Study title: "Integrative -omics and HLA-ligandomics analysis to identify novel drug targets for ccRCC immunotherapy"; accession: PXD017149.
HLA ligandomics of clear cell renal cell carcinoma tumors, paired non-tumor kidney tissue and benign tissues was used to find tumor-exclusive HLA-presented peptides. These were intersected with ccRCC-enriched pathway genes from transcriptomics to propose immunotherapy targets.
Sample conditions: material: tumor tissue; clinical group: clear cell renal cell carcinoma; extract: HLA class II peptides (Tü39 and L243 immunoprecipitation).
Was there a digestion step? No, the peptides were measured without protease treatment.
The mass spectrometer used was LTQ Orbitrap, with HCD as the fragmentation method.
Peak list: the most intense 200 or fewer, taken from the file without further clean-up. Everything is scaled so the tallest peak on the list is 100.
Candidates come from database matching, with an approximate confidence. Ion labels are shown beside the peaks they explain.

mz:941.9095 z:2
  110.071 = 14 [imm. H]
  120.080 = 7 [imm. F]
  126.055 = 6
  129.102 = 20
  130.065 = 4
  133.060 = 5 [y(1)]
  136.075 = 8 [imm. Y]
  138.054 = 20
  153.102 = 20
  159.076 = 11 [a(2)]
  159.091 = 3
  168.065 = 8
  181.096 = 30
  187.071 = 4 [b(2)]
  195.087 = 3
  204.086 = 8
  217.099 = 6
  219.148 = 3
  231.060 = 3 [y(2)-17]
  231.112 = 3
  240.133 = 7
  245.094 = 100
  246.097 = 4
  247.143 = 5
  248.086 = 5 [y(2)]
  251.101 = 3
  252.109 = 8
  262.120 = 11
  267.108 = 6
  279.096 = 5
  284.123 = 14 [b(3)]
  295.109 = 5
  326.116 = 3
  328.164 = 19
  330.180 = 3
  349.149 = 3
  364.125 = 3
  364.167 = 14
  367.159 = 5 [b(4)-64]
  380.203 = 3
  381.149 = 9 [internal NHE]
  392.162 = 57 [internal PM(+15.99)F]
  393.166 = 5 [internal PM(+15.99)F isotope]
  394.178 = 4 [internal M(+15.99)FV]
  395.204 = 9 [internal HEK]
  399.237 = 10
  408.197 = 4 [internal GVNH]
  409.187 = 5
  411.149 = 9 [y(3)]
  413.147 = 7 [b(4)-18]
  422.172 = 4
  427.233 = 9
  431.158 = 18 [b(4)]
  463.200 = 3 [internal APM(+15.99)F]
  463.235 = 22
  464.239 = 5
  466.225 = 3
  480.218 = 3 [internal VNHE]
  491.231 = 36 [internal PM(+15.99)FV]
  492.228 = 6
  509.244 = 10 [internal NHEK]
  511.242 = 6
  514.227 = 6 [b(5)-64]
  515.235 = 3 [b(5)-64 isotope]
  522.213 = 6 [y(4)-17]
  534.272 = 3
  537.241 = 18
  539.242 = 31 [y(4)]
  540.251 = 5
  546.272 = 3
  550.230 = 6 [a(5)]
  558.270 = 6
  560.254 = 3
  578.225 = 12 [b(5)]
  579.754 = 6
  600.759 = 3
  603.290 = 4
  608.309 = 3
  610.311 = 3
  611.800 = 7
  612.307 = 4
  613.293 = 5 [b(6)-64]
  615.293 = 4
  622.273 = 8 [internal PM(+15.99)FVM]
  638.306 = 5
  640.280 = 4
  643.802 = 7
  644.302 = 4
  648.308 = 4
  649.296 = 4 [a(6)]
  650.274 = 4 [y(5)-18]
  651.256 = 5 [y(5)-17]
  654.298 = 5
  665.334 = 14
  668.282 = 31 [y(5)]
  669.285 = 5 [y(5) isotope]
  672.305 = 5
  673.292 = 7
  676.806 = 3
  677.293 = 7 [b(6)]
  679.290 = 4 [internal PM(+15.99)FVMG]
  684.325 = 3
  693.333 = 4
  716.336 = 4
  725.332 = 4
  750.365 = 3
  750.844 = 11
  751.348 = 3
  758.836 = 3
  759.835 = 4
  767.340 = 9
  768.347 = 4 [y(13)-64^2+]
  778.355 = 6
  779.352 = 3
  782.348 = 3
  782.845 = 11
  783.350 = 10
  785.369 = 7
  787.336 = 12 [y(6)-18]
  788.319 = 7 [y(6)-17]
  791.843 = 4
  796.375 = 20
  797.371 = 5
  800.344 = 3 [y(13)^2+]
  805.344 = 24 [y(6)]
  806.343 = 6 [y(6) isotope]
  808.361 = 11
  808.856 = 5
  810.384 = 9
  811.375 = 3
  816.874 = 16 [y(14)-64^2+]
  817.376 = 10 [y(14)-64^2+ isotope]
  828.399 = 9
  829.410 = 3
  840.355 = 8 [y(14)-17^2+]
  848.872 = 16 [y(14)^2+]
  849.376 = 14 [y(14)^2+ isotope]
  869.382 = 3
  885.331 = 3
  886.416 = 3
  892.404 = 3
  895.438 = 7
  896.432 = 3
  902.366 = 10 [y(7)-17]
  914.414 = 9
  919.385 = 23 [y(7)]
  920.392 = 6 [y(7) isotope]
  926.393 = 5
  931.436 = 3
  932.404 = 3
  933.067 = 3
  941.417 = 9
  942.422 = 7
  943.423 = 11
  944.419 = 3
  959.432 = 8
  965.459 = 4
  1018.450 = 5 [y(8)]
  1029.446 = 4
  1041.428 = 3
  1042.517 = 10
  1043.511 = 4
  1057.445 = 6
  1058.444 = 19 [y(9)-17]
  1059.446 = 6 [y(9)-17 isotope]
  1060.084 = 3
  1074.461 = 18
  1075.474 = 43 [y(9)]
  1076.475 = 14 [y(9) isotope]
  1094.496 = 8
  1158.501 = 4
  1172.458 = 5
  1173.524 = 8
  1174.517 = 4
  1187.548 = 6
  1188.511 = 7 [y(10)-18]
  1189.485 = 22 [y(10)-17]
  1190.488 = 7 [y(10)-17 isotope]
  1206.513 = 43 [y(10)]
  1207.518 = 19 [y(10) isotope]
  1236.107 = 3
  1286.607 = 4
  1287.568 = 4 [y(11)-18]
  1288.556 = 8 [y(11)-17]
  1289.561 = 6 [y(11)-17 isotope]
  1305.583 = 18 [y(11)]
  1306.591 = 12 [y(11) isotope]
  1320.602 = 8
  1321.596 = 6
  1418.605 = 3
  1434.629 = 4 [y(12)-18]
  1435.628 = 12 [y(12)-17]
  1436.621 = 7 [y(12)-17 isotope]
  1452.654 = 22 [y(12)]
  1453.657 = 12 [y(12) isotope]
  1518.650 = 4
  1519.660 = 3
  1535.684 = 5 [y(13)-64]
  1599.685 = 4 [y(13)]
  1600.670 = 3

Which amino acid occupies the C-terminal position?
N (asparagine).

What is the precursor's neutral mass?
1881.804 Da, the result of (m/z minus 1.00728) times 2.

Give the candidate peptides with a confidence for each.
DAPM(+15.99)FVMGVNHEKYDN - firm, 99%

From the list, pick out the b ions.
b2, b3, b4, b5 and b6.

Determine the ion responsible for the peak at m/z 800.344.
m/z 800.344: y(13)^2+, the last 13 residues (MFVMGVNHEKYDN), charge 2+.